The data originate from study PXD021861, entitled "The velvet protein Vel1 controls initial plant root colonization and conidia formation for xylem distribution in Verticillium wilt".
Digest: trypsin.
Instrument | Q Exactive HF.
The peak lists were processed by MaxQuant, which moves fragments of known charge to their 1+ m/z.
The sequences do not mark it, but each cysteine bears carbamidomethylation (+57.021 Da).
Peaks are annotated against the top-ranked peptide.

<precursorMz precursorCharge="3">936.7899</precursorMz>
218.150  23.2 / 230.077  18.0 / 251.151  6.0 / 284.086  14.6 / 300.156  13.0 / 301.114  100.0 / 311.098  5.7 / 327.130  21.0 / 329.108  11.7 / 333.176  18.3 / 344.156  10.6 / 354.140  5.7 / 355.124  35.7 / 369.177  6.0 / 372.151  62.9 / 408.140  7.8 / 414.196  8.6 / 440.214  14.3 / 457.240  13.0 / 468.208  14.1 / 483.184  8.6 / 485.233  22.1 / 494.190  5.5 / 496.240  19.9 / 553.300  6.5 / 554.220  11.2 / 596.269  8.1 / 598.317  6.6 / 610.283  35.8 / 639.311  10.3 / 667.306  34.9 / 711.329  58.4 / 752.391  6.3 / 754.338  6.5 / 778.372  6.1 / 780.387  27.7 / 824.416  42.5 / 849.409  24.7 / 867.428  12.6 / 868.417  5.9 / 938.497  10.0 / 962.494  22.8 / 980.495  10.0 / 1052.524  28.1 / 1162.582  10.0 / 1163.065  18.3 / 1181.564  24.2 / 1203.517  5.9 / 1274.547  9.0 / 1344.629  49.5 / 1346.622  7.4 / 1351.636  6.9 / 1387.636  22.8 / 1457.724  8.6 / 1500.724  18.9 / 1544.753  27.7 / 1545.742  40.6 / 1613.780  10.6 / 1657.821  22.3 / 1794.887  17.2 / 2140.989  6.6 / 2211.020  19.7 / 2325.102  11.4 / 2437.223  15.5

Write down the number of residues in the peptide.
25 amino acid residues.

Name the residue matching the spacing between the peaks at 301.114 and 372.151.
The separation is 71.037, consistent with alanine (A) at residue mass 71.037.

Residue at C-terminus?
K, that is, lysine.

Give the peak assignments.
218.150 y2+ +AK | 333.176 y3+ +D | 496.240 y4+ +Y | 610.283 y5+ +N | 711.329 y6+ +T | 824.416 y7+ +L | 1052.524 y9+ +DL | 1181.564 y10+ +E | 1344.629 y11+ +Y | 1457.724 y12+ +I | 1544.753 y13+ +S | 1657.821 y14+ +L | 1794.887 y15+ +H | 2211.020 y19+ | 1162.582 y20++ +L | 2437.223 y21+ +I | 301.114 b3+ +AND | 372.151 b4+ +A | 485.233 b5+ +I | 598.317 b6+ +L | 1351.636 b13+ | 284.086 b3-NH3+ | 354.140 b4-H2O+ | 355.124 b4-NH3+ | 468.208 b5-NH3+ | 867.428 b9-H2O+ | 344.156 a4+ | 457.240 a5+ | 230.077 int(ND) | 251.151 int(HL) | 300.156 int(DAI) | 408.140 int(YED) | 414.196 int(NDAI) | 483.184 int(SEEH) | 494.190 int(TNYD)

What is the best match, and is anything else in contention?
ANDAILASEEHLSIYEDLLTNYDAK (98%)

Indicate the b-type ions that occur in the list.
b3, b4, b5, b6 and b13.

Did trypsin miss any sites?
None.